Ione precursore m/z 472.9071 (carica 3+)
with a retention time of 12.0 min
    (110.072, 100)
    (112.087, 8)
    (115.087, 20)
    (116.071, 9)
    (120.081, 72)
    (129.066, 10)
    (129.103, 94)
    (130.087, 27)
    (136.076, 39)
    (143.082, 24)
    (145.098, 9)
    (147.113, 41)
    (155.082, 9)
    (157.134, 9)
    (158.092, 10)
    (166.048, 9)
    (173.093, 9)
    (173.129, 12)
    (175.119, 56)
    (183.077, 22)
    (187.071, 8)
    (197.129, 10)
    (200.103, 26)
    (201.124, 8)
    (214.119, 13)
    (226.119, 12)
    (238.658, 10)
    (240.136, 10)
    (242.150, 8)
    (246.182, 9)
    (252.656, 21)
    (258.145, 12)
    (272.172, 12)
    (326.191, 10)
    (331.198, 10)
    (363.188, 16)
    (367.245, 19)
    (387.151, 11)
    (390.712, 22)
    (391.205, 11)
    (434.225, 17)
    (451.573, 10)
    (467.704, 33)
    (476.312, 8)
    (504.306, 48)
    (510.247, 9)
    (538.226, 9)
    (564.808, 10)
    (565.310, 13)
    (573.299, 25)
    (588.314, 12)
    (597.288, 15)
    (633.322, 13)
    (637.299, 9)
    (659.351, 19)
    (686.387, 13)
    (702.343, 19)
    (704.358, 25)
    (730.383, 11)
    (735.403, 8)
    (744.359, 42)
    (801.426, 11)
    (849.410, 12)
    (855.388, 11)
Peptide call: RPLHFEVM(+15.99)SER, 0.99
Mods: oxidation on M8
Taxon: Homo sapiens
Residues the ladder does not order: R1-L3, M8-E10
Explained peaks:
    (110.072, 100) <imm. H>
    (112.087, 8) <imm. R-NH3>
    (115.087, 20) <?>
    (116.071, 9) <?>
    (120.081, 72) <imm. F>
    (129.066, 10) <?>
    (129.103, 94) <?>
    (130.087, 27) <?>
    (136.076, 39) <?>
    (143.082, 24) <?>
    (145.098, 9) <?>
    (147.113, 41) <?>
    (155.082, 9) <?>
    (157.134, 9) <?>
    (158.092, 10) <y1-NH3>
    (166.048, 9) <?>
    (173.093, 9) <?>
    (173.129, 12) <?>
    (175.119, 56) <y1>
    (183.077, 22) <?>
    (187.071, 8) <?>
    (197.129, 10) <?>
    (200.103, 26) <?>
    (201.124, 8) <?>
    (214.119, 13) <?>
    (226.119, 12) <?>
    (238.658, 10) <?>
    (240.136, 10) <?>
    (242.150, 8) <?>
    (246.182, 9) <?>
    (252.656, 21) <b4++>
    (258.145, 12) <?>
    (272.172, 12) <?>
    (326.191, 10) <b5++>
    (331.198, 10) <?>
    (363.188, 16) <?>
    (367.245, 19) <b3>
    (387.151, 11) <?>
    (390.712, 22) <b6++>
    (391.205, 11) <?>
    (434.225, 17) <?>
    (451.573, 10) <precursor-CH4SO+++>
    (467.704, 33) <?>
    (476.312, 8) <a4>
    (504.306, 48) <b4>
    (510.247, 9) <?>
    (538.226, 9) <y4>
    (564.808, 10) <?>
    (565.310, 13) <?>
    (573.299, 25) <y5-CH4SO>
    (588.314, 12) <?>
    (597.288, 15) <?>
    (633.322, 13) <?>
    (637.299, 9) <y5>
    (659.351, 19) <?>
    (686.387, 13) <?>
    (702.343, 19) <y6-CH4SO>
    (704.358, 25) <?>
    (730.383, 11) <?>
    (735.403, 8) <?>
    (744.359, 42) <?>
    (801.426, 11) <?>
    (849.410, 12) <y7-CH4SO>
    (855.388, 11) <?>

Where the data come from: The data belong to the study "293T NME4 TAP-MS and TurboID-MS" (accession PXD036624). The sample is from Homo sapiens. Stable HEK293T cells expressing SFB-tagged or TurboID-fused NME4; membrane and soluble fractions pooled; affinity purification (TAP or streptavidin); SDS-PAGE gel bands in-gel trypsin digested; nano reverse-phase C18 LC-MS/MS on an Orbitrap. Recorded for this sample: strain: HEK293T; material: cells; treatment: bait: NME4. The digestion used trypsin. MS/MS on Q Exactive HF, fragmentation by HCD.